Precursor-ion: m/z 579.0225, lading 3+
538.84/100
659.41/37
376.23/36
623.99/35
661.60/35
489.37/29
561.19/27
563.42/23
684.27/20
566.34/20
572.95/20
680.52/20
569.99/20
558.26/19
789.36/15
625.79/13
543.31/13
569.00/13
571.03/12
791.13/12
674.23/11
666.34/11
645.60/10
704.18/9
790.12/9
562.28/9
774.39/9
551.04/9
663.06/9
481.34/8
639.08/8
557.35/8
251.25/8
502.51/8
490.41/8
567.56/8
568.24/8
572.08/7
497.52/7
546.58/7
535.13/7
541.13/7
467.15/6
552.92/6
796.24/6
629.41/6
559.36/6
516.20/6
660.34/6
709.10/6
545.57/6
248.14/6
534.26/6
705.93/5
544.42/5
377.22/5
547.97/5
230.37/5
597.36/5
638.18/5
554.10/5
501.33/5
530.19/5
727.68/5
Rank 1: (tmt)-RDILSFDK(ac)IK(tmt)
Estimated probability: 99%
Could also be: nothing close
PTMs: a TMT 6/10/11-plex tag on the N-terminus, acetylation on K8 and a TMT 6/10/11-plex tag on K10
Mass error: +0.6 ppm
Share of listed intensity explained: 40%
Protein's organism: Homo sapiens
Measured neutral mass: 1734.046 Da
Residues the ladder does not order: R1-D2, L4-F6
Peak identities:
* 376.23 = y1
* 489.37 = y2
* 659.41 = y3
* 774.39 = y4
* 561.19 = y7 2+
* 501.33 = b2
* 481.34 = b6 2+
* 538.84 = b7 2+
* 623.99 = b8 2+
* 680.52 = b9 2+
* 597.36 = b3-NH3
* 377.22 = y1 isotope
* 490.41 = y2 isotope
* 660.34 = y3 isotope

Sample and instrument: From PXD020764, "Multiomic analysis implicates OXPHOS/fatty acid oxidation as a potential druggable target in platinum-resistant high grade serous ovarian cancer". Sample organism: Homo sapiens. Sample conditions: material: cells; health: high grade serous ovarian cancer; extract: acetyl-lysine peptide enrichment (acetylome); multiplexed conditions: cell line pairs (platinum-sensitive and resistant), carboplatin 8 h, 24 h or vehicle, plus bridge channel. Cleavage enzyme: trypsin. For these measurements the instrument was Orbitrap Fusion and fragmentation was done by CID. The fragment scans are low resolution (about ±0.5 m/z).